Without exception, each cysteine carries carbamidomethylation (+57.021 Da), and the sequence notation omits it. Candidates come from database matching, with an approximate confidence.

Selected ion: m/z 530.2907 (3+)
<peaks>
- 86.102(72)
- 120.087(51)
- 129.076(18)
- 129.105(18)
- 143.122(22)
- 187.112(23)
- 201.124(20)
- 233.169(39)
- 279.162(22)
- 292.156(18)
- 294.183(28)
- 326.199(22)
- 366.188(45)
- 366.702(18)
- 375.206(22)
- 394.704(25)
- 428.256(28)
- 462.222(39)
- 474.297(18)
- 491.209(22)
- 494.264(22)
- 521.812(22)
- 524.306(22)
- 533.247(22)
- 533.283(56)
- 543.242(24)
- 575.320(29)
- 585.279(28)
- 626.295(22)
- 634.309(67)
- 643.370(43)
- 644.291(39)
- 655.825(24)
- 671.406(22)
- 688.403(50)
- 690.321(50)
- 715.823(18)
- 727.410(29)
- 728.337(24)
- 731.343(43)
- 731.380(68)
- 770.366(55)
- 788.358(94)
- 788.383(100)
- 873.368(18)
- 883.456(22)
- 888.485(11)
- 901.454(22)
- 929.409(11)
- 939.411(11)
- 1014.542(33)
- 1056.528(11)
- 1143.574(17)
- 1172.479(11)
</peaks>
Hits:
#1 LFNSLLLGPTASNNK - 99%
Chemical formula: C71H117N19O22
Intensity explained: 35%
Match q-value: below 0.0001
Order not fixed by the main ion series: L1-N3, S4-L5, T10-A11, S12-K15
Assignments: 462.222 -> y(4) | 634.309 -> y(6) | 731.380 -> y(7) | 366.188 -> y(7)++ | 788.383 -> y(8) | 394.704 -> y(8)++ | 1014.542 -> y(10) | 375.206 -> b(3) | 575.320 -> b(5) | 688.403 -> b(6) | 770.366 -> y(8)-H2O | 883.456 -> y(9)-H2O | 233.169 -> a(2)

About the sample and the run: This one is from Homo sapiens. The protein sample was treated with trypsin for digestion. Data acquired on TripleTOF 5600.